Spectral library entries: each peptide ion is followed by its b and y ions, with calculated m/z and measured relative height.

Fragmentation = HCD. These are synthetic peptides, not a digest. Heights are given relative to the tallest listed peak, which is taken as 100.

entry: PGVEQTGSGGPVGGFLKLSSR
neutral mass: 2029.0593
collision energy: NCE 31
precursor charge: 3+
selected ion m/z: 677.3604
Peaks
155.081 / 53.8 "b2+"
175.119 / 10.4 "y1+"
254.150 / 50.6 "b3+"
262.151 / 6.1 "y2+"
295.685 / 10.6 "y5++"
349.183 / 24.9 "y3+"
352.227 / 8.4 "y6++"
383.193 / 54.8 "b4+"
425.761 / 8.9 "y7++"
454.272 / 17.9 "y8++"
462.267 / 42.6 "y4+"
482.782 / 40.7 "y9++"
511.251 / 31.6 "b5+"
580.843 / 40.6 "y11++"
590.362 / 44.4 "y5+"
609.354 / 22.1 "y12++"
612.299 / 16.7 "b6+"
637.864 / 37.7 "y13++"
669.320 / 6.5 "b7+"
681.380 / 29.6 "y14++"
703.446 / 29.5 "y6+"
709.891 / 86.1 "y15++"
756.352 / 4.7 "b8+"
760.415 / 100.0 "y16++"
813.374 / 2.9 "b9+"
824.444 / 50.4 "y17++"
841.449 / 6.2 "b18++"
850.515 / 9.9 "y7+"
870.395 / 45.2 "b10+"
888.966 / 52.4 "y18++"
907.536 / 24.0 "y8+"
938.500 / 11.8 "y19++"
964.557 / 73.5 "y9+"
967.010 / 29.8 "y20++"
1063.626 / 11.1 "y10+"
1066.516 / 6.7 "b12+"
1123.538 / 3.0 "b13+"
1160.679 / 8.4 "y11+"
1180.559 / 8.7 "b14+"
1217.700 / 3.7 "y12+"
1274.722 / 4.0 "y13+"
1327.628 / 4.1 "b15+"
1418.775 / 2.8 "y15+"
1440.712 / 3.2 "b16+"
$$$$

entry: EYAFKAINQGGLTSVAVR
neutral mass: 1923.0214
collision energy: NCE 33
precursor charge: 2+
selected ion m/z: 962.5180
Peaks
175.119 / 15.6 "y1+"
274.187 / 4.2 "y2+"
293.113 / 27.6 "b2+"
345.224 / 12.4 "y3+"
364.150 / 48.4 "b3+"
444.293 / 3.4 "y4+"
511.219 / 9.9 "b4+"
531.325 / 12.5 "y5+"
632.373 / 11.9 "y6+"
639.314 / 5.8 "b5+"
707.412 / 26.0 "y14++"
710.351 / 37.7 "b6+"
745.457 / 4.7 "y7+"
780.946 / 15.7 "y15++"
802.478 / 12.4 "y8+"
816.465 / 11.6 "y16++"
823.435 / 15.4 "b7+"
859.500 / 56.4 "y9+"
897.997 / 4.7 "y17++"
937.478 / 3.4 "b8+"
987.558 / 29.8 "y10+"
1065.536 / 1.6 "b9+"
1101.601 / 98.0 "y11+"
1214.685 / 68.9 "y12+"
1285.722 / 100.0 "y13+"
1413.817 / 20.7 "y14+"
1560.886 / 4.8 "y15+"
$$$$

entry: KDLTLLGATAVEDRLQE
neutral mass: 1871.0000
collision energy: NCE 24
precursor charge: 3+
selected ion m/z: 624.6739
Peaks
148.060 / 56.8 "y1+"
244.129 / 2.2 "b2+"
276.119 / 13.8 "y2+"
342.718 / 1.8 "b6++"
357.213 / 3.2 "b3+"
371.229 / 4.3 "b7++"
389.203 / 4.1 "y3+"
395.190 / 5.5 "y6++"
406.747 / 8.3 "b8++"
444.725 / 18.2 "y7++"
457.271 / 19.5 "b9++"
458.261 / 3.9 "b4+"
480.243 / 6.6 "y8++"
492.790 / 18.5 "b10++"
530.767 / 8.6 "y9++"
542.324 / 10.2 "b11++"
545.304 / 7.9 "y4+"
571.345 / 11.9 "b5+"
606.845 / 3.2 "b12++"
651.338 / 1.3 "y12++"
660.331 / 37.2 "y5+"
684.429 / 17.4 "b6+"
741.451 / 17.1 "b7+"
742.409 / 21.4 "b14++"
789.374 / 100.0 "y6+"
798.951 / 50.5 "b15++"
812.488 / 28.2 "b8+"
862.981 / 58.5 "b16++"
872.460 / 5.3 "y16++"
888.442 / 64.0 "y7+"
913.535 / 19.7 "b9+"
959.479 / 20.7 "y8+"
984.572 / 41.0 "b10+"
1060.527 / 6.3 "y9+"
1083.641 / 6.3 "b11+"
$$$$

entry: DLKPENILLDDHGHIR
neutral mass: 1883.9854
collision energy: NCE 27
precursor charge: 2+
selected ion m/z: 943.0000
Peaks
175.119 / 22.2 "y1+"
288.203 / 6.8 "y2+"
357.213 / 11.8 "b3+"
482.283 / 16.7 "y4+"
583.309 / 10.4 "b5+"
619.342 / 100.0 "y5+"
734.369 / 38.9 "y6+"
764.897 / 77.0 "y13++"
810.436 / 17.8 "b7+"
828.944 / 14.4 "y14++"
849.396 / 28.2 "y7+"
885.487 / 6.7 "y15++"
923.520 / 8.2 "b8+"
962.480 / 25.8 "y8+"
1036.604 / 7.5 "b9+"
1075.564 / 38.8 "y9+"
1188.648 / 9.9 "y10+"
1266.658 / 11.1 "b11+"
1528.787 / 47.0 "y13+"
$$$$

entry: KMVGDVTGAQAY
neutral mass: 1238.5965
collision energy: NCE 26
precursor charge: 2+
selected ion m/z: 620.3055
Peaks
182.081 / 93.8 "y1+"
253.118 / 88.1 "y2+"
260.143 / 5.3 "b2+"
359.211 / 14.5 "b3+"
366.191 / 1.7 "b7++"
381.177 / 12.8 "y3+"
394.702 / 6.7 "b8++"
416.233 / 14.5 "b4+"
430.221 / 37.7 "b9++"
452.214 / 1.6 "y4+"
494.250 / 47.9 "b10++"
509.235 / 2.6 "y5+"
529.769 / 46.9 "b11++"
531.260 / 13.4 "b5+"
610.283 / 9.2 "y6+"
630.328 / 28.2 "b6+"
709.352 / 2.3 "y7+"
731.376 / 29.6 "b7+"
788.397 / 37.2 "b8+"
859.434 / 65.4 "b9+"
881.400 / 1.8 "y9+"
980.468 / 2.2 "y10+"
987.493 / 100.0 "b10+"
1058.530 / 46.7 "b11+"
$$$$

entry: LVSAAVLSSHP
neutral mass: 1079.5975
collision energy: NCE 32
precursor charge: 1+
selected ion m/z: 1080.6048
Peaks
116.071 / 3.5 "y1+"
213.160 / 6.3 "b2+"
253.130 / 42.3 "y2+"
340.162 / 14.7 "y3+"
371.229 / 11.0 "b4+"
427.194 / 31.3 "y4+"
442.266 / 100.0 "b5+"
540.278 / 23.8 "y5+"
541.334 / 66.2 "b6+"
639.346 / 8.4 "y6+"
654.419 / 27.9 "b7+"
741.451 / 5.9 "b8+"
965.541 / 20.0 "b10+"
$$$$

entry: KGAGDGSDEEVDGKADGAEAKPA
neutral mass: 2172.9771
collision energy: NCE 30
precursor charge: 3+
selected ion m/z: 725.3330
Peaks
186.124 / 4.2 "b2+"
187.108 / 100.0 "y2+"
314.182 / 2.1 "b4+"
315.203 / 5.1 "y3+"
386.240 / 4.8 "y4+"
429.209 / 15.0 "b5+"
473.691 / 2.5 "b10++"
507.764 / 7.1 "y11++"
614.812 / 2.7 "y13++"
688.290 / 5.1 "b8+"
708.815 / 5.5 "b15++"
758.368 / 3.6 "y8+"
766.329 / 7.1 "b16++"
817.332 / 5.2 "b9+"
829.405 / 6.6 "y9+"
830.358 / 3.4 "b18++"
873.395 / 4.0 "y18++"
894.880 / 13.4 "b19++"
930.398 / 20.0 "b20++"
930.908 / 16.8 "y19++"
946.375 / 10.5 "b10+"
994.446 / 39.9 "b21++"
994.938 / 44.5 "y21++"
1023.448 / 4.2 "y22++"
1045.443 / 12.0 "b11+"
1129.548 / 2.6 "y12+"
1160.470 / 12.4 "b12+"
1217.492 / 3.7 "b13+"
$$$$

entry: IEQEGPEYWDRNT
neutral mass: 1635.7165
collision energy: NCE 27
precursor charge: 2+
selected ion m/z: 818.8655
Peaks
234.108 / 3.0 "y2+"
243.134 / 41.7 "b2+"
371.193 / 43.6 "b3+"
390.210 / 25.7 "y3+"
500.235 / 19.9 "b4+"
505.237 / 33.7 "y4+"
540.741 / 9.4 "y8++"
557.257 / 9.4 "b5+"
569.252 / 6.8 "y9++"
633.773 / 2.3 "y10++"
654.309 / 0.6 "b6+"
691.316 / 53.2 "y5+"
697.802 / 25.0 "y11++"
702.315 / 1.4 "b11++"
759.336 / 3.4 "b12++"
762.323 / 4.5 "y12++"
783.352 / 4.4 "b7+"
854.379 / 33.9 "y6+"
946.415 / 4.2 "b8+"
983.422 / 5.4 "y7+"
1080.474 / 60.7 "y8+"
1132.495 / 2.0 "b9+"
1137.496 / 100.0 "y9+"
1247.521 / 1.4 "b10+"
1266.539 / 43.2 "y10+"
1394.597 / 20.0 "y11+"
1403.623 / 1.5 "b11+"
1523.640 / 4.6 "y12+"
$$$$

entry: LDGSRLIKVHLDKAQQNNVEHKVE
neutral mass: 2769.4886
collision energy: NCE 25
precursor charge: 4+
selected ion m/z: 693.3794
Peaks
148.060 / 65.8 "y1+"
229.118 / 13.7 "b2+"
247.129 / 67.4 "y2+"
256.645 / 11.7 "y4++"
375.224 / 57.7 "y3+"
427.722 / 12.6 "y7++"
484.743 / 14.1 "y8++"
491.806 / 39.7 "b9++"
512.283 / 53.9 "y4+"
548.773 / 6.9 "y9++"
558.993 / 15.6 "b15+++"
560.335 / 87.8 "b10++"
596.971 / 87.3 "y15+++"
601.679 / 17.9 "b16+++"
612.802 / 8.2 "y10++"
616.877 / 66.2 "b11++"
629.994 / 68.0 "y16+++"
639.694 / 33.3 "b17+++"
641.325 / 72.9 "y5+"
672.692 / 29.2 "y17+++"
674.391 / 35.7 "b12++"
677.708 / 73.5 "b18+++"
710.731 / 81.1 "b19+++"
712.368 / 18.2 "y12++"
738.438 / 10.6 "b13++"
740.394 / 27.2 "y6+"
753.745 / 60.1 "b20+++"
755.441 / 14.2 "b7+"
769.882 / 40.4 "y13++"
773.957 / 10.2 "b14++"
799.431 / 58.1 "b21+++"
800.115 / 40.7 "y20+++"
826.424 / 100.0 "y14++"
837.986 / 11.6 "b15++"
842.130 / 91.9 "b22+++"
848.133 / 13.2 "y22+++"
854.437 / 21.0 "y7+"
875.152 / 23.6 "b23+++"
883.536 / 37.8 "b8+"
894.953 / 42.4 "y15++"
902.015 / 15.3 "b16++"
968.480 / 15.6 "y8+"
982.604 / 22.8 "b9+"
$$$$

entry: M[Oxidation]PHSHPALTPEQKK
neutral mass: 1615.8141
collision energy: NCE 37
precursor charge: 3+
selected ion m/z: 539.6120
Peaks
147.113 / 16.6 "y1+"
245.095 / 12.1 "b2+"
275.208 / 14.3 "y2+"
303.626 / 8.0 "b5++"
315.184 / 17.2 "y5++"
352.153 / 15.4 "b6++"
365.708 / 4.5 "y6++"
382.154 / 5.5 "b3+"
387.671 / 44.3 "b7++"
403.266 / 14.4 "y3+"
444.213 / 7.4 "b8++"
469.186 / 8.5 "b4+"
494.737 / 4.9 "b9++"
506.295 / 15.3 "y9++"
532.309 / 9.5 "y4+"
543.263 / 4.4 "b10++"
574.825 / 1.4 "y10++"
606.245 / 57.5 "b5+"
618.341 / 2.5 "y11++"
629.362 / 100.0 "y5+"
686.870 / 6.4 "y12++"
730.409 / 36.0 "y6+"
735.397 / 4.1 "y13++"
774.335 / 3.2 "b7+"
843.493 / 30.7 "y7+"
887.419 / 2.9 "b8+"
914.531 / 17.9 "y8+"
988.467 / 2.6 "b9+"
1011.583 / 16.7 "y9+"
1148.642 / 1.5 "y10+"
$$$$

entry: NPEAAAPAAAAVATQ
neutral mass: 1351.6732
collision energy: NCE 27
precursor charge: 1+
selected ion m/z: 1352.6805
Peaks
212.103 / 2.6 "b2+"
341.146 / 2.2 "b3+"
412.183 / 6.6 "b4+"
483.220 / 26.4 "b5+"
554.257 / 74.9 "b6+"
560.304 / 2.4 "y6+"
631.341 / 3.1 "y7+"
651.310 / 7.3 "b7+"
722.347 / 12.9 "b8+"
793.384 / 31.2 "b9+"
799.431 / 100.0 "y9+"
864.421 / 35.7 "b10+"
870.468 / 19.2 "y10+"
935.458 / 42.3 "b11+"
941.505 / 2.4 "y11+"
1034.526 / 56.0 "b12+"
1105.564 / 30.9 "b13+"
1141.585 / 2.8 "y13+"
1206.611 / 14.4 "b14+"
1238.638 / 11.0 "y14+"
$$$$